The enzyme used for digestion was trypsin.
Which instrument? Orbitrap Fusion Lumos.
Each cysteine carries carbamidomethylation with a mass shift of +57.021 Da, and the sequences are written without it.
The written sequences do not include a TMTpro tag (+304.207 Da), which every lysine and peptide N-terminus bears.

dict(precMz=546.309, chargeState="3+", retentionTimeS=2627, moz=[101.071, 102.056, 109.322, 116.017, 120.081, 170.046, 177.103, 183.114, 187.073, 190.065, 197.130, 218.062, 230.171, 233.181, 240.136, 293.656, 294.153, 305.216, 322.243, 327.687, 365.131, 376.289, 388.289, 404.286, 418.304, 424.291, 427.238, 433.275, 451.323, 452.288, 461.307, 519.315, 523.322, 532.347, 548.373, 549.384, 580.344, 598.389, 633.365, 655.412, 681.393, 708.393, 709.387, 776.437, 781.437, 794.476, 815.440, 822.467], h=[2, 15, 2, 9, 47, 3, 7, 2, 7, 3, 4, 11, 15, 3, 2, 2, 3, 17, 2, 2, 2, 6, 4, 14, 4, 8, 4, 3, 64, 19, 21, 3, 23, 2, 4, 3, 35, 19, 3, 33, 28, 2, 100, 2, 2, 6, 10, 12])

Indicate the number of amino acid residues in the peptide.
It contains 9 residues.

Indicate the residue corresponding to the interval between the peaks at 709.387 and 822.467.
Delta = 113.080; match: leucine or isoleucine (L/I) (residue mass 113.084).

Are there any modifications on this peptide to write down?
None.

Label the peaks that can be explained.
{"451.323": "y1", "598.389": "y2", "655.412": "y3", "815.440": "y4", "452.288": "b1", "523.322": "b2", "580.344": "b3", "709.387": "b4", "822.467": "b5", "424.291": "a1", "681.393": "a4", "794.476": "a5", "187.073": "GE internal", "190.065": "CG-CO internal", "218.062": "CG internal", "365.131": "CGF internal", "102.056": "imm(E)", "120.081": "imm(F)", "305.216": "whole tag"}

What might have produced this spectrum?
FAGEICGFK
Assignment confidence: 0.99
Alternatives: none

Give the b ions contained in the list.
b1, b2, b3, b4 and b5.

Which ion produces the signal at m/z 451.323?
m/z 451.323 represents y1, namely the last residue (K), charge 1+.

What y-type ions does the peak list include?
y1, y2, y3 and y4.